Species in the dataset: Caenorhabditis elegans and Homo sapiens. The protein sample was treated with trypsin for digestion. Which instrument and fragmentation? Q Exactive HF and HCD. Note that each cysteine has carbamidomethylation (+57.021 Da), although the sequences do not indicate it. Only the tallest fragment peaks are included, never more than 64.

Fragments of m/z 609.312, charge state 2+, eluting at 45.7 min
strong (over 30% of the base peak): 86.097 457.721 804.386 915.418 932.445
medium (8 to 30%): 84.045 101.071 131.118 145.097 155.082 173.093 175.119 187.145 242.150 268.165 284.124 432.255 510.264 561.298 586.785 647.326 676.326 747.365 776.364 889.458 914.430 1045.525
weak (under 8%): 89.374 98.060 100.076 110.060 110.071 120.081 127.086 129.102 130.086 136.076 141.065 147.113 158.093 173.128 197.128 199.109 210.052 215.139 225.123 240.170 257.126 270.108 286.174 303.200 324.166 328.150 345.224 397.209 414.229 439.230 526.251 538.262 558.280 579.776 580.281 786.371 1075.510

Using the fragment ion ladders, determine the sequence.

At charge 2+, a precursor m/z of 609.312 gives a neutral mass of 1216.609 Da.

y ladder (C-terminus first), start = water + proton (19.018):
y1 175.119: +156.101 = R
y3 345.224: +170.105 = a gap that fits A + V, or G + L/I (order open)
y4 432.255: +87.031 = S
y5 561.298: +129.043 = E
y6 676.326: +115.028 = D
y7 747.365: +71.039 = A
y8 804.386: +57.021 = G
y9 932.445: +128.059 = Q
y10 1045.525: +113.080 = L/I
Last y ion to MH+: 172.09 = a gap that fits A + T (order open)

For the b series, read from the N-terminus and start from a proton (1.007):
b2 173.093: +172.086 = a gap that fits A + T (order open)
b3 286.174: +113.081 = L/I
b4 414.229: +128.055 = Q
b? 786.371: +372.142 = perhaps W + W

Putting the steps together: [172.086]LQGADES[170.105]R. This is not a full sequence. L = Leu or Ile.

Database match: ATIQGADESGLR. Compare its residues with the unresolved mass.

AT weighs 172.085, for the gap of 172.086.
GL weighs 170.106, for the gap of 170.105.
The whole peptide comes to 1216.605 Da, against 1216.609 measured.

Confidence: 99%
Assignments:
* 84.05 = immonium E-H2O
* 86.10 = immonium L/I
* 101.07 = immonium Q
* 145.10 = a2
* 155.08 = b2-H2O
* 158.09 = y1-NH3
* 173.09 = b2
* 175.12 = y1
* 187.15 = TI-CO internal
* 197.13 = TI-H2O internal
* 215.14 = TI internal
* 242.15 = IQ internal
* 257.13 = QGA internal
* 268.17 = b3-H2O
* 286.17 = b3
* 345.22 = y3
* 397.21 = b4-NH3
* 414.23 = b4
* 432.26 = y4
* 457.72 = y9-H2O²⁺
* 561.30 = y5
* 676.33 = y6
* 747.37 = y7
* 786.37 = b8
* 804.39 = y8
* 914.43 = y9-H2O
* 915.42 = y9-NH3
* 932.45 = y9
* 1045.53 = y10